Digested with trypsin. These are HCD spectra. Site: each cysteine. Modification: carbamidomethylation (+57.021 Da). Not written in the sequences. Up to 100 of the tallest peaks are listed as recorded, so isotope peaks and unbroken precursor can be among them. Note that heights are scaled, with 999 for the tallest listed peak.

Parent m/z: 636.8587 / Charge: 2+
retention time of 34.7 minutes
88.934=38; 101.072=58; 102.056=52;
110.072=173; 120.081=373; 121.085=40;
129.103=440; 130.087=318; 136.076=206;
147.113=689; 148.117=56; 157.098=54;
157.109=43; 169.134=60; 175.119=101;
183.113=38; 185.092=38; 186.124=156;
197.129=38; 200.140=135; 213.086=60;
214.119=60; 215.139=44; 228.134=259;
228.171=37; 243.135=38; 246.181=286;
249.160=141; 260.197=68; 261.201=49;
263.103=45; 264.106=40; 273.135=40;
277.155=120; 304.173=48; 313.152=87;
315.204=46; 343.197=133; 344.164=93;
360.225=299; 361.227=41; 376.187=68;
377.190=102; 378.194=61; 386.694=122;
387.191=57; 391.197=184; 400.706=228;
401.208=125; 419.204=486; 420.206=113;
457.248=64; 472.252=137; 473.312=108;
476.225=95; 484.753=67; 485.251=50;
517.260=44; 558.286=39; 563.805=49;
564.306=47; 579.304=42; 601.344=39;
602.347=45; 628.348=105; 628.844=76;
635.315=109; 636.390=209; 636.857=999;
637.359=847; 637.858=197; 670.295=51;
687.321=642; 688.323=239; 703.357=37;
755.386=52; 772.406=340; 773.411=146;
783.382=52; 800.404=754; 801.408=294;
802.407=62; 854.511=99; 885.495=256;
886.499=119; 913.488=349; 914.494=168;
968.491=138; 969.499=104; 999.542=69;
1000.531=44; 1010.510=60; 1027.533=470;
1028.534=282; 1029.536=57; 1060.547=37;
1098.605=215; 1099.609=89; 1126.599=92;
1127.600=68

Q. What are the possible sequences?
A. RFDGPNIINVK
ID confidence: 99%
Close rivals: none found

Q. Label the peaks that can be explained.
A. y1 = 147.113; y2 = 246.181; y3 = 360.225; y4 = 473.312; y8 = 854.511; b3 = 419.204; b4 = 476.225; b6 = 687.321; b6²⁺ = 344.164; b7 = 800.404; b7²⁺ = 400.706; b8 = 913.488; b8²⁺ = 457.248; b9 = 1027.533; b10 = 1126.599; b10²⁺ = 563.805; y1-H2O = 129.103; y1-NH3 = 130.087; y2-H2O = 228.171; y3-NH3 = 343.197; b6-NH3 = 670.295; b7-NH3 = 783.382; b9-NH3 = 1010.510; a7 = 772.406; a8 = 885.495; a9 = 999.542; a10 = 1098.605; prec-NH3²⁺ = 628.348; prec²⁺ = 636.857; int. NV-CO = 186.124; int. NI-CO = 200.140; int. NV = 214.119; int. NI = 228.134; int. FD = 263.103; imm F = 120.081; imm F 13C = 121.085; y1 13C = 148.117; y3 13C = 361.227; b7²⁺ 13C = 401.208; b3 13C = 420.206; b10²⁺ 13C = 564.306; prec-NH3²⁺ 13C = 628.844; prec²⁺ 13C = 637.359; prec²⁺ 13C2 = 637.858; b6 13C = 688.323; a7 13C = 773.411; b7 13C = 801.408; b7 13C2 = 802.407; a8 13C = 886.499; b8 13C = 914.494; b9 13C = 1028.534; b9 13C2 = 1029.536; a10 13C = 1099.609; b10 13C = 1127.600

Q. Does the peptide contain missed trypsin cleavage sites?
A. 1 in total, after R1.

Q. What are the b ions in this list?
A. b3, b4, b6, b7, b8, b9 and b10.